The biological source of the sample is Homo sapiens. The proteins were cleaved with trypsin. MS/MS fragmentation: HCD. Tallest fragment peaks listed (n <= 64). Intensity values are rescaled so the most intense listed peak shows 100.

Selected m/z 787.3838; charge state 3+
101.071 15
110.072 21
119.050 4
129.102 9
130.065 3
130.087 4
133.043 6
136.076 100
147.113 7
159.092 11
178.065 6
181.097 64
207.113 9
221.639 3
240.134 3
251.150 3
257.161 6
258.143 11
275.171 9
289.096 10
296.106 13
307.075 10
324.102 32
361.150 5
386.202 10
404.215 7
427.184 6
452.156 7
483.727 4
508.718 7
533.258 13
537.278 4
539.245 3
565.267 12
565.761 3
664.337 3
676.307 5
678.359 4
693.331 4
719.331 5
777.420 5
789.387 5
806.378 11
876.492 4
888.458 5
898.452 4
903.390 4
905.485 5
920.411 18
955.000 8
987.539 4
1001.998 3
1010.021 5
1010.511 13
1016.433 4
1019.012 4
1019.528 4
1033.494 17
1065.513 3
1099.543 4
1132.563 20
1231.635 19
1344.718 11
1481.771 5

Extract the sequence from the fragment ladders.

Precursor m/z = 787.3838, charge = 3+, neutral mass = 2359.130 Da.

y series from the C-terminal end, starting value H2O + H+ (19.018):
y1 147.113: +128.095 = K
y2 275.171: +128.058 = Q
y3 404.215: +129.044 = E
y4 533.258: +129.043 = E
y5 719.331: +186.073 = W
y6 806.378: +87.047 = S
y7 920.411: +114.033 = N
y8 1033.494: +113.083 = L/I
y9 1132.563: +99.069 = V
y10 1231.635: +99.072 = V
y11 1344.718: +113.083 = L/I
y12 1481.771: +137.053 = H
Taking the last y ion from MH+ leaves 878.37 = residues not identified by this step

b ions, from the N-terminus, starting at a proton (1.007):
b2 324.102: +323.095 = a gap, perhaps C(+57.02) + Y
b3 452.156: +128.054 = Q
b 1016.433: +564.277 = residues not identified by this step

The complement of y 1481.771 lies 427.22 from b 452.156: residues not identified by this step

That gives {323.095}Q{427.22}HLVVLNSWEEQK; these steps do not settle the rest. Each L may be isoleucine.

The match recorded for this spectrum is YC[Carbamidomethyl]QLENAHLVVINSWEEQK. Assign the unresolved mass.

The gap of 323.095 is YC[Carbamidomethyl], calculated 323.094.
The gap of 427.22 is LENA, calculated 427.207.
Peptide mass: 2359.127 Da (calculated).

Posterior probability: 99%
Marked peaks: 101.071 imm. Q, 110.072 imm. H, 129.102 y1-H2O, 130.087 y1-NH3, 133.043 imm. C(cam), 136.076 imm. Y, 147.113 y1, 159.092 imm. W, 251.150 int. HL, 257.161 y2-H2O, 258.143 y2-NH3, 275.171 y2, 289.096 int. C[Carbamidomethyl]Q, 296.106 a2, 324.102 b2, 386.202 y3-H2O, 404.215 y3, 452.156 b3, 508.718 b8^2, 533.258 y4, 565.267 b9^2, 664.337 b11^2, 719.331 y5, 806.378 y6, 898.452 y15^2, 903.390 y7-NH3, 920.411 y7, 955.000 y16^2, 1010.021 y17-H2O^2, 1010.511 y17-NH3^2, 1016.433 b8, 1019.012 y17^2, 1033.494 y8, 1132.563 y9, 1231.635 y10, 1344.718 y11, 1481.771 y12